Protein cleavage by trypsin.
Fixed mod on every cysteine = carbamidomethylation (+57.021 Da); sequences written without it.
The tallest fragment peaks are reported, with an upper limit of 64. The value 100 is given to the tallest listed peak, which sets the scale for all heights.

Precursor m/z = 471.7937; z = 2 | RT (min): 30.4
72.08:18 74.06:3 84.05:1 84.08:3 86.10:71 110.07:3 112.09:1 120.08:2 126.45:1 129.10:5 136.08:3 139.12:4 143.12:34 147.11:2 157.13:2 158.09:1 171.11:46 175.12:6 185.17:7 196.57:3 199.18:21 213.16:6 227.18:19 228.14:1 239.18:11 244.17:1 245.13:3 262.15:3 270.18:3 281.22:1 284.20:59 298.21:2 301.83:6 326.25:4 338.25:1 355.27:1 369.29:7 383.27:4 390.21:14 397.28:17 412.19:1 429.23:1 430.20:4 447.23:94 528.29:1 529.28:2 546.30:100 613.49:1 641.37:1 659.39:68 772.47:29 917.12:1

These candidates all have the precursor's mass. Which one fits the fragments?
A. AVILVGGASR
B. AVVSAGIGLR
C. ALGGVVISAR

Option A: AVILVGGASR. Matched b and y ions by option: 10 for A, 4 for B and 1 for C.

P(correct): 0.90
Ions assigned: y1 175.12; y2 262.15; y4 390.21; y5 447.23; y6 546.30; y7 659.39; y8 772.47; b2 171.11; b3 284.20; b4 397.28; y1-NH3 158.09; y2-NH3 245.13; y5-H2O 429.23; y5-NH3 430.20; y6-H2O 528.29; y6-NH3 529.28; a2 143.12; a4 369.29; internal VI-CO 185.17; internal IL-CO 199.18; internal VI 213.16; internal IL 227.18; internal LVG 270.18; internal VIL 326.25; internal ILVG 383.27; imm V 72.08; imm L/I 86.10; imm R-NH3 112.09